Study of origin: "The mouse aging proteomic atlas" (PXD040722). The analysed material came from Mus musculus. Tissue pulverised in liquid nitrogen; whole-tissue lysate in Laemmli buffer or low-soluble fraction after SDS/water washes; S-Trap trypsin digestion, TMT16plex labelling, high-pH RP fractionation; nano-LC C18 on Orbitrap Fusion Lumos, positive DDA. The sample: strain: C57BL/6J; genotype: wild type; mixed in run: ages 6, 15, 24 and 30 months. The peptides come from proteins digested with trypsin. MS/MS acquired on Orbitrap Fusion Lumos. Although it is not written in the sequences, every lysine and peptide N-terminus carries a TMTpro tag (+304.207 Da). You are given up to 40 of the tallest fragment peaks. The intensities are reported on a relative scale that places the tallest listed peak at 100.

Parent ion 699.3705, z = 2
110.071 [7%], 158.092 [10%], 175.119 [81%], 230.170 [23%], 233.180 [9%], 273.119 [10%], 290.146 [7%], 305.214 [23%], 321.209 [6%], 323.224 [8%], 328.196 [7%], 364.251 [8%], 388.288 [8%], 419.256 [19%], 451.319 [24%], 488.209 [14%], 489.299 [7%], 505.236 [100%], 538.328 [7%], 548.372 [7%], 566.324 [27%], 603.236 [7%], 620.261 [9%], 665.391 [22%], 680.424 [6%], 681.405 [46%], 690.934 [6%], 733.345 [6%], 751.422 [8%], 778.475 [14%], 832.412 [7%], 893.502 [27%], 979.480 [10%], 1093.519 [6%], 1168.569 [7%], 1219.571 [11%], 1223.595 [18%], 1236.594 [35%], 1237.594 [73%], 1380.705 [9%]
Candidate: NFVLDNTDR
Probability correct: 0.99
Modified residues: only the fixed ones
Elemental formula: C54[13C]7H97N15[15N]2O20
Monoisotopic mass: 1396.7271 Da
Explained intensity: 54%
Source protein: Cap-specific mRNA (nucleoside-2'-O-)-methyltransferase 1 (Cmtr1, Q9DBC3)
Position in protein: 346-354
Species: Mus musculus
Fragment ions:
- y1-17, 158.092
- y1, 175.119
- y2-17, 273.119
- y2, 290.146
- tag ion, 305.214
- b1, 419.256
- y4-17, 488.209
- y4, 505.236
- a2, 538.328
- b2, 566.324
- y5-17, 603.236
- y5, 620.261
- b3, 665.391
- y6, 733.345
- b4, 778.475
- y7, 832.412
- b5, 893.502
- y8, 979.480